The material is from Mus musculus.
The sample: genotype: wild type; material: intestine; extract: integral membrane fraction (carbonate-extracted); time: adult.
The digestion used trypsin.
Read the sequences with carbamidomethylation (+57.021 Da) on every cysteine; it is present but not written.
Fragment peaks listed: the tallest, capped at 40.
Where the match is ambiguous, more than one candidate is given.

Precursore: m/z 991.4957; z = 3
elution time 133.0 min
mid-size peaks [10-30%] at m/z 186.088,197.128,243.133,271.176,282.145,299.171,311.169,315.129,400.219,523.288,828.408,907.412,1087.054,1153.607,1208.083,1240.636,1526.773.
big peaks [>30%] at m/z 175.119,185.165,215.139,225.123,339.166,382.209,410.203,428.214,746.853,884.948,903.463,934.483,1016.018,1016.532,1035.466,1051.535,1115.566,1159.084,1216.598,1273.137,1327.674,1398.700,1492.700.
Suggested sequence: ELGGAIDSGAAYVLEQASSHIGNSTQAAVR (99%)
Mods: none
Monoisotopic mass: 2971.4635 Da
Precursor error: +0.6 ppm
Share of listed intensity explained: 78%
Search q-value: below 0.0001
Protein match: Atlastin-3 (Atl3, Q91YH5)
Protein's organism: Mus musculus
Order taken from the database: E1-L2, G3-A5, H20-I21, G22-V29
Identified fragments: 175.119 (y1) | 903.463 (y9) | 1153.607 (y11) | 1240.636 (y12) | 1327.674 (y13) | 1398.700 (y14) | 1526.773 (y15) | 828.408 (y16²⁺) | 884.948 (y17²⁺) | 934.483 (y18²⁺) | 1016.018 (y19²⁺) | 1051.535 (y20²⁺) | 1087.054 (y21²⁺) | 1115.566 (y22²⁺) | 1159.084 (y23²⁺) | 1216.598 (y24²⁺) | 1273.137 (y25²⁺) | 243.133 (b2) | 428.214 (b5) | 1208.083 (y24-NH3²⁺) | 225.123 (b2-H2O) | 282.145 (b3-H2O) | 339.166 (b4-H2O) | 410.203 (b5-H2O) | 523.288 (b6-H2O) | 215.139 (a2) | 400.219 (a5) | 186.088 (int GGA) | 299.171 (int LGGA)